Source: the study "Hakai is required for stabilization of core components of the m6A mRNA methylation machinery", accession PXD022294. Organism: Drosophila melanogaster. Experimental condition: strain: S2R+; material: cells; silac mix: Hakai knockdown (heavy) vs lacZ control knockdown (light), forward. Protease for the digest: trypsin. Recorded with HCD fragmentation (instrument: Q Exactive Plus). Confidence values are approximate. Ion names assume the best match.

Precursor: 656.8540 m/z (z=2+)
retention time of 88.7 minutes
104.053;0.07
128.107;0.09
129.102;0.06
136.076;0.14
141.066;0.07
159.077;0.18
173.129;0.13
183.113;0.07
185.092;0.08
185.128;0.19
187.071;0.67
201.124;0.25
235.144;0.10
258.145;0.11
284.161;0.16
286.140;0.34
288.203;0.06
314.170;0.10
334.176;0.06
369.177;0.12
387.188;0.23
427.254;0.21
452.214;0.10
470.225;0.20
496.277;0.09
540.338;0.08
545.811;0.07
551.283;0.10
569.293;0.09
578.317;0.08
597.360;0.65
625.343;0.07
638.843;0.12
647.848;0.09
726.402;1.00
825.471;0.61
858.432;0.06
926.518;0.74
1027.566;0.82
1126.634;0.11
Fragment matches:
726.402 y6
1027.566 y9
926.518 y8
187.071 b2
597.360 y5
825.471 y7
286.140 b3
201.124 int(VT)
387.188 b4
427.254 y3
470.225 b5-H2O
185.128 y1
159.077 a2
173.129 int(VT-CO)
369.177 b4-H2O
1126.634 y10
258.145 a3
314.170 y2
569.293 b6-H2O
647.848 parent-H2O++
540.338 y4
183.113 int(VT-H2O)
Call: GEVTTVEGIIER(+10.01) [secure]
Modifications: a heavy SILAC label on R12
Elemental formula: C49[13C]6H95N11[15N]4O21
Monoisotopic mass: 1311.6910 Da
Error: +1.9 ppm
Share of listed intensity explained: 82%
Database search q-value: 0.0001
Precursor neutral mass: 1311.693 Da